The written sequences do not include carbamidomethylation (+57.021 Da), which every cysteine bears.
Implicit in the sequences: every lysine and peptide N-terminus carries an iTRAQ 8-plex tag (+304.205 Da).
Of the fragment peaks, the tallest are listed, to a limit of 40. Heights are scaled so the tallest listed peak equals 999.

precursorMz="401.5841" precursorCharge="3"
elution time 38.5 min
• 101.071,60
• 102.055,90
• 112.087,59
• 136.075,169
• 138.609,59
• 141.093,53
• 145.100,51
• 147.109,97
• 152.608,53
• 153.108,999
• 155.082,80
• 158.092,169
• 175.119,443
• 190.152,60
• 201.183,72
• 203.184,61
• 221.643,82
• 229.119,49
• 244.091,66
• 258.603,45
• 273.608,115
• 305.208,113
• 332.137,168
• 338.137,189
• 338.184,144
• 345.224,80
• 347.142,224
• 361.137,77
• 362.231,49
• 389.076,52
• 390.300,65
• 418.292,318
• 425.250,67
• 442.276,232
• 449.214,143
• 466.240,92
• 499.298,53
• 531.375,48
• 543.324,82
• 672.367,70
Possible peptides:
1) IIETPGIR (prob. 0.99)
Modifications: only the fixed ones | Elemental formula: C47[13C]7H95N14[15N]O15 | Precursor error: -2.7 ppm | Explained intensity: 35% | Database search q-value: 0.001 | Organism: Capra hircus
Peak assignments:
y1: 175.119
y3: 345.224
y4: 442.276
y4(2+): 221.643
y5: 543.324
y6: 672.367
b1: 418.292
b2: 531.375
y1-NH3: 158.092
y4-NH3: 425.250
a1: 390.300
immonium E: 102.055
immonium R-NH3: 112.087

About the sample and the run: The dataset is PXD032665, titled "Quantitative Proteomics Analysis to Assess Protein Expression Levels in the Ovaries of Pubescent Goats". The sample was prepared from Capra hircus. Recorded for this sample: strain: Anhui white goat; material: ovary; itraq mix: prepubertal and pubertal ovaries. The proteins were cleaved with trypsin. MS used: Q Exactive HF.